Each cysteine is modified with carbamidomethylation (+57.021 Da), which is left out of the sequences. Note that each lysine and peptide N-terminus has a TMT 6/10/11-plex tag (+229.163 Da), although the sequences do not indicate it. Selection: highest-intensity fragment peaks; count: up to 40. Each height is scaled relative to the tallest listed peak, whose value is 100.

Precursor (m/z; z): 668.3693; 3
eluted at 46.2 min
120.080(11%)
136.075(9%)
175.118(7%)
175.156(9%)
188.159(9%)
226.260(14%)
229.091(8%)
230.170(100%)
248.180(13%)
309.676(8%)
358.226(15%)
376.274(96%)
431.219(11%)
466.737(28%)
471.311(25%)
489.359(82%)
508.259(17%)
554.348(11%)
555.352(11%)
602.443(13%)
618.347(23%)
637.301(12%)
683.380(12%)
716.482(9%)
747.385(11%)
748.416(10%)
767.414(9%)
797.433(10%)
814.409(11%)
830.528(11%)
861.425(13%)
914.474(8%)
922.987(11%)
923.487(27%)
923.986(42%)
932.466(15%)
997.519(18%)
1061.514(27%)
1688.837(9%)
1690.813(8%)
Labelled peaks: 376.274 is y(1), 767.414 is y(4), 748.416 is y(8) 2+, 508.259 is b(2), 637.301 is b(3), 683.380 is b(7) 2+, 814.409 is b(9) 2+, 618.347 is y(6)-H2O 2+, 797.433 is y(9)-NH3 2+, 120.080 is immonium F, 136.075 is immonium Y, 230.170 is cleaved tag
Likeliest peptide: YDEIKEEFDK - 0.99
Modified residues: only the fixed ones | Calculated monoisotopic mass: 2002.0868 Da | Mass error: -0.3 ppm | Bonds covered: 5 of 9 | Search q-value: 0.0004 | From protein: Holliday junction recognition protein (HJURP, Q8NCD3) | Precursor neutral mass: 2002.086 Da | Order not shown by the fragments: Y1-D2, I4-E6, F8-D9

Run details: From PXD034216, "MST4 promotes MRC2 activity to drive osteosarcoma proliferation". Species of origin: Homo sapiens. Conditions of this sample: strain: SaOS-2; material: osteosarcoma cells; tmt mix: MST4 overexpression and empty vector control, three replicates each. Proteolysis was carried out with trypsin. Fragmentation: HCD; instrument: Orbitrap Fusion.